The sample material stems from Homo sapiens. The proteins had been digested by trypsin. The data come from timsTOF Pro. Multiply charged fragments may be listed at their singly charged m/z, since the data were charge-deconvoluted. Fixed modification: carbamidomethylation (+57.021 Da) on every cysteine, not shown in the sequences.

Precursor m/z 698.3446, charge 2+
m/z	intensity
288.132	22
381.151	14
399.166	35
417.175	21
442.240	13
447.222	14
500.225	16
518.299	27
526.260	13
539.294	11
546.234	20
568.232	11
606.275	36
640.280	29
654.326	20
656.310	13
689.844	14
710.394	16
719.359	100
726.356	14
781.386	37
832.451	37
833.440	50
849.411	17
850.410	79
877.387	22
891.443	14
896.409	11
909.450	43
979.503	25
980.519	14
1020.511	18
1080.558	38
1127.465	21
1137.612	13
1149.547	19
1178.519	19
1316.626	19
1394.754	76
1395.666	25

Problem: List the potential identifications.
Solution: EWTFIIENESK [0.99]

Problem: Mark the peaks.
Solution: 606.275 = y5, 719.359 = y6, 832.451 = y7, 979.503 = y8, 1080.558 = y9, 417.175 = b3, 399.166 = b3-H2O, 546.234 = b4-H2O, 288.132 = a2

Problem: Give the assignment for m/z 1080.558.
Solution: The identity of the m/z 1080.558 peak is y9: the last 9 residues (TFIIENESK), charge 1+.